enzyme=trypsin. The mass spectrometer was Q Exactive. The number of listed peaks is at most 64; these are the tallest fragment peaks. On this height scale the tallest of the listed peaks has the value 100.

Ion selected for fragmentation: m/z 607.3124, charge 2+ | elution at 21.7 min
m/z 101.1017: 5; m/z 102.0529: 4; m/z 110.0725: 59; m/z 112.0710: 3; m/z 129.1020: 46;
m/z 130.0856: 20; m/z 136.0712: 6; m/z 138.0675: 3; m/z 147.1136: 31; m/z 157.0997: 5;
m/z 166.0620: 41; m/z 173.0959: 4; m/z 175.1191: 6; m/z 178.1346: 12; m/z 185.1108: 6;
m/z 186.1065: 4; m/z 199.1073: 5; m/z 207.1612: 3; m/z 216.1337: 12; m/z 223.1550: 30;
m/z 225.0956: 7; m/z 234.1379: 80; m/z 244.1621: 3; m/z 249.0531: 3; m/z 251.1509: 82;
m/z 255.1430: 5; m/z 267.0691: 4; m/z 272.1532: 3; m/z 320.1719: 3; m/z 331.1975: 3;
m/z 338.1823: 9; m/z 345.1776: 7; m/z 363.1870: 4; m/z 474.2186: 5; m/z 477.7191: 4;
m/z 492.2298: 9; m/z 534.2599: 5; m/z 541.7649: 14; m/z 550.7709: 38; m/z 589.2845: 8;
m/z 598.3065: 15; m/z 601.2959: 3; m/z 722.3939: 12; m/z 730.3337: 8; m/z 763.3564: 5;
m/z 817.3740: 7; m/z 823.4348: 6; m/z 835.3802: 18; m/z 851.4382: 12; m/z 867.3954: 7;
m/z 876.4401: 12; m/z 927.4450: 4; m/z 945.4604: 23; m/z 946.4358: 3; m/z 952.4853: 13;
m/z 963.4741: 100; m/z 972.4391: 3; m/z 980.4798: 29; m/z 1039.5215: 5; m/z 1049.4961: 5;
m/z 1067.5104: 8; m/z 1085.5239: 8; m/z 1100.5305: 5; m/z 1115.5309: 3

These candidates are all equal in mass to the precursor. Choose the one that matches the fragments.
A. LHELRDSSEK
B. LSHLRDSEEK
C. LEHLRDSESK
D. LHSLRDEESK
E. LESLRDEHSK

Result: D, LHSLRDEESK.

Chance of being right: 0.99
Ions assigned:
147.1136,y1
363.1870,y3
492.2298,y4
763.3564,y6
876.4401,y7
963.4741,y8
1100.5305,y9
550.7709,y9^2+
251.1509,b2
338.1823,b3
722.3939,b6
851.4382,b7
980.4798,b8
1067.5104,b9
534.2599,b9^2+
129.1020,y1-H2O
130.0856,y1-NH3
216.1337,y2-H2O
345.1776,y3-H2O
474.2186,y4-H2O
945.4604,y8-H2O
541.7649,y9-H2O^2+
320.1719,b3-H2O
1049.4961,b9-H2O
223.1550,a2
952.4853,a8
1039.5215,a9
598.3065,p-H2O^2+
110.0725,immonium H